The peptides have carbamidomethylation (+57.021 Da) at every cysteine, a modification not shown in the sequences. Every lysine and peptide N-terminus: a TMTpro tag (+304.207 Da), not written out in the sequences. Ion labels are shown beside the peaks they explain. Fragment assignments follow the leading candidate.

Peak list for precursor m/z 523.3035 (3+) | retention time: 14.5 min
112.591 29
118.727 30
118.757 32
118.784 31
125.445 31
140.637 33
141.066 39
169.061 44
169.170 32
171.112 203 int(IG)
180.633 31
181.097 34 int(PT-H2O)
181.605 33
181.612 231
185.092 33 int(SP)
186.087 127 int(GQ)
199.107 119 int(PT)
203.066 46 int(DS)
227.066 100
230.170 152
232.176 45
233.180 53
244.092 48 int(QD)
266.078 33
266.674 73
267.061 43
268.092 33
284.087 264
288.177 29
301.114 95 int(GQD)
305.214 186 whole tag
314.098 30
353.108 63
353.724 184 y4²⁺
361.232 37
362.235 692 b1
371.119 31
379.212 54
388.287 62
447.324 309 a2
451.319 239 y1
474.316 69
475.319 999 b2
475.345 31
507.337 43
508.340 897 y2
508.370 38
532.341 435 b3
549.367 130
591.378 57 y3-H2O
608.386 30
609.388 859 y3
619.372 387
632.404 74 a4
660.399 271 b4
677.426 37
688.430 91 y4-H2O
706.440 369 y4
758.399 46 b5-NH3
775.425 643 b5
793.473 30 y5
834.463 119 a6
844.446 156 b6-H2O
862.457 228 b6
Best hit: GIGQDSPTGK (0.99)
PTMs: only the fixed ones; Calculated mass: 1566.8863 Da; Mass error: +1.5 ppm; Bonds covered: 9 of 9; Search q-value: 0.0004; From protein: Heat shock 70 kDa protein 14 (HSPA14, Q0VDF9); Position in protein: 181-190; Precursor neutral mass: 1566.889 Da

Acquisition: The sample comes from Homo sapiens. Sample conditions: material: Merkel cell carcinoma cells. Protease: trypsin. Setup: Orbitrap Eclipse, HCD.